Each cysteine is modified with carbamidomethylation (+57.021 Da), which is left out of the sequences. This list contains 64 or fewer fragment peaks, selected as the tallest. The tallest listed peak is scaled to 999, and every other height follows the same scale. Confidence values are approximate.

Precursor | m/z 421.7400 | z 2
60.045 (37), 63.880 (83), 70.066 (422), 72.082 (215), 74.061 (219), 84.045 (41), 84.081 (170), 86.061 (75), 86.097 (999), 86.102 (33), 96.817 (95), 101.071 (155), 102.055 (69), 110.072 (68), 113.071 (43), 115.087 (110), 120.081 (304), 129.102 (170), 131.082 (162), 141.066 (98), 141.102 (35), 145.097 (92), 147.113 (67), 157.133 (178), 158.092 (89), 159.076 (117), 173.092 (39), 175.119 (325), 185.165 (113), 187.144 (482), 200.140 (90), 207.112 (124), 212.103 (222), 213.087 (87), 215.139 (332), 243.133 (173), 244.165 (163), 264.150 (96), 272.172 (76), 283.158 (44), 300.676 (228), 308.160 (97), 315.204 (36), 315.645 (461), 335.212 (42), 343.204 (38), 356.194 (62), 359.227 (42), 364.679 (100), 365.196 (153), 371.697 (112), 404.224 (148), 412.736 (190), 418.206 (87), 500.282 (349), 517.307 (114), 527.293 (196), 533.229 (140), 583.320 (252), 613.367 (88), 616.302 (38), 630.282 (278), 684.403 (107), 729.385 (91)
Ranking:
1. QTIPVER	likely
Observed mass: 841.465 Da
Explained peaks:
70.066: imm P
72.082: imm V
74.061: imm T
84.045: imm E-18
86.097: imm L/I
101.071: a1
102.055: imm E
158.092: y1-17
175.119: y1
212.103: b2-18
213.087: b2-17
315.204: a3
343.204: b3
412.736: prec-18(2+)
500.282: y4
613.367: y5

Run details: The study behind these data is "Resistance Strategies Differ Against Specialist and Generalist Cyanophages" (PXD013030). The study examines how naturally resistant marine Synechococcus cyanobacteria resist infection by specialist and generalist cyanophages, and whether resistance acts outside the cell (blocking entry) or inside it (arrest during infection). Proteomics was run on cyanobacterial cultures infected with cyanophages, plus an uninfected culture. Conditions of this sample: organism: Synechococcus; treatment: uninfected. The peptides result from digestion with trypsin. For these measurements the instrument was Q Exactive and fragmentation was done by HCD.